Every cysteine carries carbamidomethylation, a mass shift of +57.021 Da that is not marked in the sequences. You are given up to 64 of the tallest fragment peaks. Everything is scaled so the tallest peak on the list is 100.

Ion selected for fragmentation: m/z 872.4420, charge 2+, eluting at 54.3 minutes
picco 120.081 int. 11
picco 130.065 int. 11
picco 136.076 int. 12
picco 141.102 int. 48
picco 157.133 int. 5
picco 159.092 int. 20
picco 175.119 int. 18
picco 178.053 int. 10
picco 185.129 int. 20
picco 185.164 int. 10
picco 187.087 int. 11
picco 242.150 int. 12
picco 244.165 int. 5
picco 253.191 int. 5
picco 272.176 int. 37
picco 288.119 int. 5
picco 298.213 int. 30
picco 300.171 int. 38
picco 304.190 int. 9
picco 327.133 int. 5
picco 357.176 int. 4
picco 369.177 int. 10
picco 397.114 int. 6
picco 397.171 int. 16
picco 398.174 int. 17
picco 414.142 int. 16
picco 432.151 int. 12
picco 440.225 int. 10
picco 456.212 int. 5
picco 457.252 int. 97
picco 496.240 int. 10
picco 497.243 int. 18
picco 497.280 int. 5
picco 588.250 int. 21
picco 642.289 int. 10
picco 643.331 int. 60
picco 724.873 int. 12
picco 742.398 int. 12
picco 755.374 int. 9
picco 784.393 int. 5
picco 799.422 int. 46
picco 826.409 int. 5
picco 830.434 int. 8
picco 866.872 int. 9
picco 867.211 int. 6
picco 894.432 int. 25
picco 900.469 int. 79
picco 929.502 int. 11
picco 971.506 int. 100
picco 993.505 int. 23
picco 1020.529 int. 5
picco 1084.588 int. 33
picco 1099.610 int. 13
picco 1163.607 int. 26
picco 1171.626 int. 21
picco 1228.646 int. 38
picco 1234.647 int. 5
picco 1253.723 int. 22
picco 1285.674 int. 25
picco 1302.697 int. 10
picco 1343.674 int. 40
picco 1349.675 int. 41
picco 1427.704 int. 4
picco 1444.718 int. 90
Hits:
  LWTDGSLATGVWPGQR (very high)
PTMs: none; Molecular formula: C79H118N22O23; Theoretical neutral mass: 1742.8740 Da; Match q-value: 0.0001; Source protein: NAD kinase 1 (nadK1, P73955); Protein positions: 247-262; Precursor neutral mass: 1742.869 Da; Stretches of unproven order: L1-W2, P13-Q15
Fragment assignments:
picco 120.081 int. 11 "?"
picco 130.065 int. 11 "?"
picco 136.076 int. 12 "?"
picco 141.102 int. 48 "?"
picco 157.133 int. 5 "int. LA-CO"
picco 159.092 int. 20 "imm W"
picco 175.119 int. 18 "y_1"
picco 178.053 int. 10 "?"
picco 185.129 int. 20 "int. LA"
picco 185.164 int. 10 "?"
picco 187.087 int. 11 "?"
picco 242.150 int. 12 "?"
picco 244.165 int. 5 "?"
picco 253.191 int. 5 "?"
picco 272.176 int. 37 "a_2"
picco 288.119 int. 5 "?"
picco 298.213 int. 30 "?"
picco 300.171 int. 38 "b_2"
picco 304.190 int. 9 "?"
picco 327.133 int. 5 "?"
picco 357.176 int. 4 "?"
picco 369.177 int. 10 "?"
picco 397.114 int. 6 "?"
picco 397.171 int. 16 "?"
picco 398.174 int. 17 "?"
picco 414.142 int. 16 "?"
picco 432.151 int. 12 "?"
picco 440.225 int. 10 "y_4-NH3"
picco 456.212 int. 5 "?"
picco 457.252 int. 97 "y_4"
picco 496.240 int. 10 "?"
picco 497.243 int. 18 "?"
picco 497.280 int. 5 "?"
picco 588.250 int. 21 "?"
picco 642.289 int. 10 "b_6-H2O"
picco 643.331 int. 60 "y_5"
picco 724.873 int. 12 "?"
picco 742.398 int. 12 "y_6"
picco 755.374 int. 9 "b_7-H2O"
picco 784.393 int. 5 "?"
picco 799.422 int. 46 "y_7"
picco 826.409 int. 5 "b_8-H2O"
picco 830.434 int. 8 "?"
picco 866.872 int. 9 "?"
picco 867.211 int. 6 "?"
picco 894.432 int. 25 "?"
picco 900.469 int. 79 "y_8"
picco 929.502 int. 11 "?"
picco 971.506 int. 100 "y_9"
picco 993.505 int. 23 "?"
picco 1020.529 int. 5 "?"
picco 1084.588 int. 33 "y_10"
picco 1099.610 int. 13 "?"
picco 1163.607 int. 26 "?"
picco 1171.626 int. 21 "y_11"
picco 1228.646 int. 38 "y_12"
picco 1234.647 int. 5 "?"
picco 1253.723 int. 22 "?"
picco 1285.674 int. 25 "?"
picco 1302.697 int. 10 "?"
picco 1343.674 int. 40 "y_13"
picco 1349.675 int. 41 "?"
picco 1427.704 int. 4 "y_14-NH3"
picco 1444.718 int. 90 "y_14"

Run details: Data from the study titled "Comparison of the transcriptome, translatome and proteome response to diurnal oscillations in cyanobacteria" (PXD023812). The sample was sourced from Synechocystis sp. PCC 6803 substr. GT-I. Digestion of the proteins employed trypsin. The instrument was Q Exactive HF, and the fragmentation method was HCD.